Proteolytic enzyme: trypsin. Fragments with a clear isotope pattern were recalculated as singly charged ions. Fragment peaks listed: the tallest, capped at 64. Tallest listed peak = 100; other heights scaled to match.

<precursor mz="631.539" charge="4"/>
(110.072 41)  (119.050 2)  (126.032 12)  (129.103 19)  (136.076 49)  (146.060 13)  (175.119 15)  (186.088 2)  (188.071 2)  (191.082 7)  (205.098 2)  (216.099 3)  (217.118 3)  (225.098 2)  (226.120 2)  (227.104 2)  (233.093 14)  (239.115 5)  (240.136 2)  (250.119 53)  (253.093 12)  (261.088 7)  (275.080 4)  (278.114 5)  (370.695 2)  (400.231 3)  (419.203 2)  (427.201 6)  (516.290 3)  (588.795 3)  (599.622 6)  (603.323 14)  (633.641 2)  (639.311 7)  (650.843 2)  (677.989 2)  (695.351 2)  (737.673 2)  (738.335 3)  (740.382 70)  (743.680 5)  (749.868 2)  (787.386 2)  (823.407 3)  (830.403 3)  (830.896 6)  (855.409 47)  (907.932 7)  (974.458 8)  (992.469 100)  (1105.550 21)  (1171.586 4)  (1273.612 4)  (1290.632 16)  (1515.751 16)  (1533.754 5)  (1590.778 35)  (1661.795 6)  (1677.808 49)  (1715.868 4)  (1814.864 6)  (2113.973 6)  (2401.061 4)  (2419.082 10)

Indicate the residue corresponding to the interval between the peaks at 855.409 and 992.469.
The peaks are 137.060 apart, matching histidine (H) with residue mass 137.059.

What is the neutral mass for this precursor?
With 1.00728 as the proton mass, (m/z − 1.00728) × 4 = 2522.127 Da.

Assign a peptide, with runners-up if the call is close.
NYNTDTHSGGSVNAIHDHSNNIR, 99%

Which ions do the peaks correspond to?
992.469 -> y8 | 740.382 -> y6 | 250.119 -> a2 | 1677.808 -> y16 | 136.076 -> Imm-Y | 855.409 -> y7 | 110.072 -> Imm-H | 1590.778 -> y15 | 1105.550 -> y9 | 1290.632 -> y11 | 1515.751 -> y14-H2O | 175.119 -> y1 | 603.323 -> y5 | 253.093 -> int. HD | 974.458 -> y8-H2O | 261.088 -> b2-NH3 | 639.311 -> y18^3 | 907.932 -> y17^2 | 830.896 -> y16-NH3^2 | 1814.864 -> y17 | 2113.973 -> y20-H2O | 239.115 -> int. TH | 278.114 -> b2 | 1533.754 -> y14 | 1273.612 -> y11-NH3 | 216.099 -> int. NT | 516.290 -> y4 | 830.403 -> y16-H2O^2 | 588.795 -> y10^2 | 787.386 -> y15-NH3^2 | 186.088 -> int. NA | 695.351 -> y12^2 | 225.098 -> int. HS | 370.695 -> y6^2 | 419.203 -> y7-H2O^2

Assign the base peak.
At m/z 992.469: y8, corresponding to the last 8 residues (HDHSNNIR), charge 1+.

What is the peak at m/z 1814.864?
The peak at m/z 1814.864 comes from y17, that is, the last 17 residues (HSGGSVNAIHDHSNNIR), charge 1+.

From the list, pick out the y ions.
y1, y4, y5, y6, y7, y8, y9, y10, y11, y12, y14, y15, y16, y17 and y18.